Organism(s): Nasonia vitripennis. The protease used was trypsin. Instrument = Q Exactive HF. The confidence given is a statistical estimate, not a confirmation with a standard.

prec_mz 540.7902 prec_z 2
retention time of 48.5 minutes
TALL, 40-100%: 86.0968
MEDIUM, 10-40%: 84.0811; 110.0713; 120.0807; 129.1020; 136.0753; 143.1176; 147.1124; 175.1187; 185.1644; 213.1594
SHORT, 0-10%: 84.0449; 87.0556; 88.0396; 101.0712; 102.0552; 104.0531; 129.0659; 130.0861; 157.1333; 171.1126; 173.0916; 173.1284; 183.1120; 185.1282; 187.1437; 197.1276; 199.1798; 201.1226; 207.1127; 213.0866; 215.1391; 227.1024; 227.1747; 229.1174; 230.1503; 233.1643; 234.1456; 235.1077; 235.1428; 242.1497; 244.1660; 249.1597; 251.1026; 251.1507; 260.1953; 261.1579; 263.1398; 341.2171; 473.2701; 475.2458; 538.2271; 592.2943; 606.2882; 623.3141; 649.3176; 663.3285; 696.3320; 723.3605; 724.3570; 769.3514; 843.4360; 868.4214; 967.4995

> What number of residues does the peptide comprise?
9 residues in total.

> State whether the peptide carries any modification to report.
No reportable modification.

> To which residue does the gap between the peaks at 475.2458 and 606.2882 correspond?
For a gap of 131.0424, the match is methionine (M), with residue mass 131.0405.

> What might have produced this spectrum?
IVVYMNVDK
Probability: 0.99

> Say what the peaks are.
m/z 86.0968: Imm-L/I
m/z 129.1020: y1-H2O
m/z 136.0753: Imm-Y
m/z 185.1644: a2
m/z 213.1594: b2
m/z 84.0811: Imm-K-NH3
m/z 147.1124: y1
m/z 868.4214: y7
m/z 104.0531: Imm-M
m/z 130.0861: y1-NH3
m/z 769.3514: y6
m/z 606.2882: y5
m/z 235.1428: internal-VY-CO
m/z 475.2458: y4
m/z 88.0396: Imm-D
m/z 263.1398: internal-VY
m/z 87.0556: Imm-N
m/z 967.4995: y8